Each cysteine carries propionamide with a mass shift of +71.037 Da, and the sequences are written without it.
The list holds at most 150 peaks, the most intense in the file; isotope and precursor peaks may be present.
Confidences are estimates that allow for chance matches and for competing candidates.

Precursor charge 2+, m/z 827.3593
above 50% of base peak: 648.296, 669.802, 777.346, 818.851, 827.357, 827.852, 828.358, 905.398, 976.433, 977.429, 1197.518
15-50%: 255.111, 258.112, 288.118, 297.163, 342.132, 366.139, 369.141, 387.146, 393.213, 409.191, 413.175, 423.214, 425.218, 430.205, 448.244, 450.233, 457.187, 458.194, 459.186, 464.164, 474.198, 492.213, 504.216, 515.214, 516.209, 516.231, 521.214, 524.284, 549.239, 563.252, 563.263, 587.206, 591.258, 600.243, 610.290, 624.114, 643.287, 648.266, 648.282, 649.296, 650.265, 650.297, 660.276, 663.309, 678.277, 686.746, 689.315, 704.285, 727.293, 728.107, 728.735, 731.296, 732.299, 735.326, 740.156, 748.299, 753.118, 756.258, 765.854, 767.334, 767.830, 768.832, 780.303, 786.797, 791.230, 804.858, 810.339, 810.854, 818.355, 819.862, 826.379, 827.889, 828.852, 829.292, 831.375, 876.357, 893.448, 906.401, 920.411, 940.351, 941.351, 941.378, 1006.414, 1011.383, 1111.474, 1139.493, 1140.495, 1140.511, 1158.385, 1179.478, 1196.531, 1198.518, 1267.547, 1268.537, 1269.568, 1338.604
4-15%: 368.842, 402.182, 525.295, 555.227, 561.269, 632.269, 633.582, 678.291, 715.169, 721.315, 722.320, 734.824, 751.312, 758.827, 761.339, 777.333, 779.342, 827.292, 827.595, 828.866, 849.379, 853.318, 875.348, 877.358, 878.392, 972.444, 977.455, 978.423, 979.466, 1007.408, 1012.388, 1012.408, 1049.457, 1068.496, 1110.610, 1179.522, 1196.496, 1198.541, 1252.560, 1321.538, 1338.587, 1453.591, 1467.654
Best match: GEEAAGYAQESQREE
Chance of being right: 99%
Other candidates: none
Formula: C66H100N20O30; Theoretical neutral mass: 1652.6914 Da; Precursor error: +7.6 ppm; Bonds covered: 11 of 14; Protein: CaM kinase-like vesicle-associated protein (CAMKV, Q8NCB2); Location: 485-499; Species: Homo sapiens; Order taken from the database: G1-E2, Q12-R13
Fragment matches: 976.433 (y8), 818.851 (precursor-NH3²⁺), 827.357 (precursor²⁺), 648.296 (y5), 827.852 (precursor²⁺ M+1), 828.358 (precursor²⁺ M+2), 977.429 (y8 M+1), 669.802 (y12²⁺), 905.398 (y7), 777.346 (y6), 1267.547 (y11), 458.194 (b5), 818.355 (precursor-H2O²⁺), 649.296 (y5 M+1), 492.213 (internal YAQE), 369.141 (b4-H2O), 1139.493 (y9), 288.118 (a3), 515.214 (b6), 1006.414 (b10), 678.277 (b7), 387.146 (b4), 731.296 (b8-H2O), 906.401 (y7 M+1), 689.315 (b13²⁺), 828.852 (precursor²⁺ M+3), 1140.495 (y9 M+1), 660.276 (b7-H2O), 1338.604 (y12), 1196.531 (y10), 1179.478 (y10-NH3), 1467.654 (y13), 561.269 (y4), 978.423 (a10), 828.866 (precursor²⁺ M+3), 1007.408 (b10 M+1)

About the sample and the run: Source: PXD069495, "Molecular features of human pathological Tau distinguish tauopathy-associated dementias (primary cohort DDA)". Species: Homo sapiens. Experimental condition: material: cerebral cortex; clinical group: chronic traumatic encephalopathy; extract: sarkosyl-insoluble fraction. Digested with trypsin. Spectra were acquired on timsTOF Pro.